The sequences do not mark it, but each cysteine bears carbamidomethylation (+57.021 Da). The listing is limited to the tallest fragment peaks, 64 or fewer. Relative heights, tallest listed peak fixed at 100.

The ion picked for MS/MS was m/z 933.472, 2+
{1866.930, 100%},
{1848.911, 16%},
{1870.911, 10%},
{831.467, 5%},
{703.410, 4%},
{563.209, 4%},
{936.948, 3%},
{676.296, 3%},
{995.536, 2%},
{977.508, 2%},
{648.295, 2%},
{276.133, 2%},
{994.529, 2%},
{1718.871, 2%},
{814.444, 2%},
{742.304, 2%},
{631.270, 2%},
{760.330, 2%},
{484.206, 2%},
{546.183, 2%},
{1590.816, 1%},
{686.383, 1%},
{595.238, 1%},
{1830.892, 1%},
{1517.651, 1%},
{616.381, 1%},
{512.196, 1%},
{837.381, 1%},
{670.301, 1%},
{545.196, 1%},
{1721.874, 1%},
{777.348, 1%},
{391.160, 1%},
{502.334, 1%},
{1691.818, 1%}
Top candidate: FQDGDLT(-h2o)LYQSNTILR
Certainty: 85%
Modified residues: dehydration on T7
Chemical formula: C83H128N22O27
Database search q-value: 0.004
Species: Homo sapiens
Observed mass: 1864.929 Da
Peak assignments:
502.334	y4
616.381	y5
703.410	y6
831.467	y7
994.529	y8
1590.816	y14
1718.871	y15
276.133	b2
391.160	b3
563.209	b5
676.296	b6
1691.818	b15
686.383	y6-NH3
814.444	y7-NH3
977.508	y8-NH3
545.196	b5-H2O
546.183	b5-NH3
742.304	b7-NH3
648.295	a6

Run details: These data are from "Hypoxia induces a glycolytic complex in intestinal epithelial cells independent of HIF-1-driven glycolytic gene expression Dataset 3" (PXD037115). Sample from Homo sapiens. Proteolytic enzyme: trypsin. Note that the instrument was Q Exactive. Where isotope peaks gave a fragment's charge, it was converted to its singly charged m/z.